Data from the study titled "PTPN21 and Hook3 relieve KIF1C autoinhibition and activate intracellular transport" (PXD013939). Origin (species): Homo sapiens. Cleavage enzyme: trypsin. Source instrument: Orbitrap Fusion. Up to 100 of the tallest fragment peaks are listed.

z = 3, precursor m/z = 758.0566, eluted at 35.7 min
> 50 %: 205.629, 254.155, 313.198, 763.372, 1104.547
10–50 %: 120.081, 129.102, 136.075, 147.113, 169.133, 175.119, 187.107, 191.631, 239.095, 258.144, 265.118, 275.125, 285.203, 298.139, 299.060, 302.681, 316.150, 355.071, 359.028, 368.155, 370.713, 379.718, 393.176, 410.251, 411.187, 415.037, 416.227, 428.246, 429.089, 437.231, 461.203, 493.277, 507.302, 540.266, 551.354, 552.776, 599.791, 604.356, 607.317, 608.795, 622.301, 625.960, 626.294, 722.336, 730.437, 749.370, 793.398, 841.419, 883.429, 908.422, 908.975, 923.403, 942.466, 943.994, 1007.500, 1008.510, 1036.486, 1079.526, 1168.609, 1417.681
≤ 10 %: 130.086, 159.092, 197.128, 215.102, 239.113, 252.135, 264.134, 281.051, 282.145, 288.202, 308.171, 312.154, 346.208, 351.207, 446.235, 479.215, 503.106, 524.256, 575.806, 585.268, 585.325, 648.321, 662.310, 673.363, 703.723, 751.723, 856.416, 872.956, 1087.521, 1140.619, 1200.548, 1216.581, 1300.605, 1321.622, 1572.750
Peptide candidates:
#1 RGVPPPPGPPSEPVDWNFAQK - 99%
Modifications: none
Monoisotopic mass: 2271.1437 Da
Precursor error: +1.9 ppm
Matched intensity: 50%
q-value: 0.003
Protein match: Kinesin-like protein KIF1C (KIF1C, O43896)
Neutral mass: 2271.148 Da
Order taken from the database: R1-V3, P10-E12, A19-Q20
Explained peaks:
- 313.198: b3
- 1104.547: y9
- 205.629: b4^2+
- 254.155: b5^2+
- 410.251: b4
- 908.422: y7
- 302.681: b6^2+
- 379.718: b8^2+
- 793.398: y6
- 1168.609: b12
- 1417.681: y12
- 285.203: a3
- 129.102: y1-18
- 507.302: b5
- 258.144: y2-17
- 147.113: y1
- 604.356: b6
- 411.187: PPSE internal
- 607.317: y5
- 552.776: y9^2+
- 187.107: VD-28 internal
- 493.277: y4
- 1008.510: y8 M+1
- 120.081: imm. F
- 883.429: y16^2+
- 428.246: b9^2+
- 1007.500: y8
- 370.713: b8-18^2+
- 169.133: VP-28 internal
- 215.102: VD internal
- 159.092: imm. W
- 346.208: y3
- 264.134: PPS-18 internal
- 282.145: PPS internal
- 1140.619: a12
- 312.154: PVD internal
- 252.135: PPG internal
- 1087.521: y9-17
- 575.806: b12-18^2+
- 197.128: VP internal
- 351.207: b7^2+
- 130.086: y1-17